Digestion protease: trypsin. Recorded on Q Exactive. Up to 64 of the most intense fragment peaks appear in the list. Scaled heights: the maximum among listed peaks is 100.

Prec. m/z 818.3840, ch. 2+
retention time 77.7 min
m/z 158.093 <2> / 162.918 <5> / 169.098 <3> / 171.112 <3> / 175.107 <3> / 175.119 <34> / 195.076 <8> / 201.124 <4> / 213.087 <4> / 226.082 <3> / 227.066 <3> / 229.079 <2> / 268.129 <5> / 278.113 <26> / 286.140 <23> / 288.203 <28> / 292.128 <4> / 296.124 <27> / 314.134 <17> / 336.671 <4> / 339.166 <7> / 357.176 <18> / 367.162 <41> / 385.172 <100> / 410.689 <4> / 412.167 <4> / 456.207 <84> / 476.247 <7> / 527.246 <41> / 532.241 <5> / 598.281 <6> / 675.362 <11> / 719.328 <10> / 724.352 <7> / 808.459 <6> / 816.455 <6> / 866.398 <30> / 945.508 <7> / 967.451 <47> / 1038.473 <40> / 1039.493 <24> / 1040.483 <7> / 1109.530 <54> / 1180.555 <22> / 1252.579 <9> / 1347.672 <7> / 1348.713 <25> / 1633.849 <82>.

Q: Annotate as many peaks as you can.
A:
ion	m/z
y1-NH3	158.093
y1	175.119
b2-H2O	195.076
b2	213.087
a3	286.140
b3-H2O	296.124
b3	314.134
a4	357.176
b4-H2O	367.162
b4	385.172
b5	456.207
y4	476.247
b6	527.246
b7	598.281
y6	719.328
y7	866.398
y8	967.451
y9	1038.473
y10	1109.530
y11	1180.555

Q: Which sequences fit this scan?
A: (pyro)-QTTAAAAATFNEATER (confidence 0.99)

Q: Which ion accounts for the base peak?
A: The peak at m/z 385.172 is b4: the first 4 residues (QTTA), charge 1+.

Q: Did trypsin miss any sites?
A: It has none.